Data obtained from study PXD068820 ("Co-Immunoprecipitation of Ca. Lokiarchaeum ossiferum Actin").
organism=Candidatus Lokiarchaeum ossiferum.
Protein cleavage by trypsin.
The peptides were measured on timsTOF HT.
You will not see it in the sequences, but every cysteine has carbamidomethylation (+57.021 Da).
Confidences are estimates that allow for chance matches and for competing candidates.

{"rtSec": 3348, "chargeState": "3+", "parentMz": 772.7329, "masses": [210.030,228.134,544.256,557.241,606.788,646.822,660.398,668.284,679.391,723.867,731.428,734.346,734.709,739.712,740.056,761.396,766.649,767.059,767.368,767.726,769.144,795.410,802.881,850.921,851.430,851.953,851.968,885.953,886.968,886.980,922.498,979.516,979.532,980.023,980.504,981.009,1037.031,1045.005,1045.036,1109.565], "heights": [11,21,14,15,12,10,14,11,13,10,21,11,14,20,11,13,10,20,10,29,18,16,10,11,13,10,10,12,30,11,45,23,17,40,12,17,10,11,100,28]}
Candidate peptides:
#1 VQMNAALTREDLDQALASIEK: 0.90
Chemical formula: C97H166N28O35S | Theoretical neutral mass: 2315.1791 Da | Mass error: -1.0 ppm | Explained intensity: 49% | Bonds covered: 7 of 20 | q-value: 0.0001 | Protein match: 2-amino-3-ketobutyrate coenzyme A ligase (NEF87_000165, A0ABY6HKG1) | Position in protein: 367-387 | Organism: Candidatus Lokiarchaeum | Order taken from the database: A6-Q14, L16-K21
Fragment matches: 1045.036 -> y19²⁺; 922.498 -> y17²⁺; 980.023 -> y18²⁺ 13C; 886.968 -> y16²⁺; 979.516 -> y18²⁺; 228.134 -> b2; 731.428 -> y7; 739.712 -> y20³⁺; 767.059 -> precursor-NH3³⁺; 544.256 -> b5; 660.398 -> y6; 606.788 -> b11-NH3²⁺